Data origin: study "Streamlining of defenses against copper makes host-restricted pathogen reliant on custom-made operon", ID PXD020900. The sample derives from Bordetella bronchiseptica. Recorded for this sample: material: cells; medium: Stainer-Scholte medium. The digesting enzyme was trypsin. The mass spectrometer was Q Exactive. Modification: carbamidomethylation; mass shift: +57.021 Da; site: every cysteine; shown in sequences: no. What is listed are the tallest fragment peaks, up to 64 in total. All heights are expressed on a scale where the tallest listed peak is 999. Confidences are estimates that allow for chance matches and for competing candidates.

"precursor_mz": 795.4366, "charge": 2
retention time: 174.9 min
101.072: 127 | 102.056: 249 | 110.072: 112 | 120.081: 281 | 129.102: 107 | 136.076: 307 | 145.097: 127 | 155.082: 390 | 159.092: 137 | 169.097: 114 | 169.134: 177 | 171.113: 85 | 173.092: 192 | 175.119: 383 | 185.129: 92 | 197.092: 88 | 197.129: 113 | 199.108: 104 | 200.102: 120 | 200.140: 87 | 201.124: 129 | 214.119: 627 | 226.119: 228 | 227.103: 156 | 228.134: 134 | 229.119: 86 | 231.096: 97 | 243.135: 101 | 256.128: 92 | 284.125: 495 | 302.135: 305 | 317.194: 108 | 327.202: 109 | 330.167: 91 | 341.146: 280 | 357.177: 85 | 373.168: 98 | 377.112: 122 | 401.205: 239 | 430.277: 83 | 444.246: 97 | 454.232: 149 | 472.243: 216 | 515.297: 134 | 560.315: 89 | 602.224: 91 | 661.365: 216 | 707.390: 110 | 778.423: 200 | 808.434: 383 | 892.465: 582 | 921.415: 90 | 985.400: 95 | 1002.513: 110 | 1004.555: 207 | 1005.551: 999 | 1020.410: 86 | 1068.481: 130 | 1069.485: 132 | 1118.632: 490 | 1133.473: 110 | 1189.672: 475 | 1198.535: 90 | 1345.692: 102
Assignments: 175.119 = y1 +R, 317.194 = y3 +AA, 430.277 = y4 +I, 707.390 = y6 +NY, 778.423 = y7 +A, 892.465 = y8 +N, 1005.551 = y9 +L, 1118.632 = y10 +I, 1189.672 = y11 +A, 173.092 = b2 +AT, 302.135 = b3 +E, 401.205 = b4 +V, 472.243 = b5 +A, 155.082 = b2-H2O, 284.125 = b3-H2O, 454.232 = b5-H2O, 145.097 = a2, 444.246 = a5, 171.113 = int VA, 185.129 = int AI, 200.140 = int LN-CO, 201.124 = int EV-CO, 228.134 = int LN, 229.119 = int EV, 231.096 = int TE, 330.167 = int TEV, 102.056 = Imm-E, 136.076 = Imm-Y
Candidates:
  ATEVAILNANYIAAR: 0.99
Mods: none; Precursor error: +0.8 ppm; Explained intensity: 56%; Backbone bonds with an ion: 11 of 14; Protein match: Glycine dehydrogenase (decarboxylating) (gcvP, Q7WP29); Position in protein: 775-789; Precursor neutral mass: 1588.859 Da; Order not fixed by the main ion series: A1-T2, N10-Y11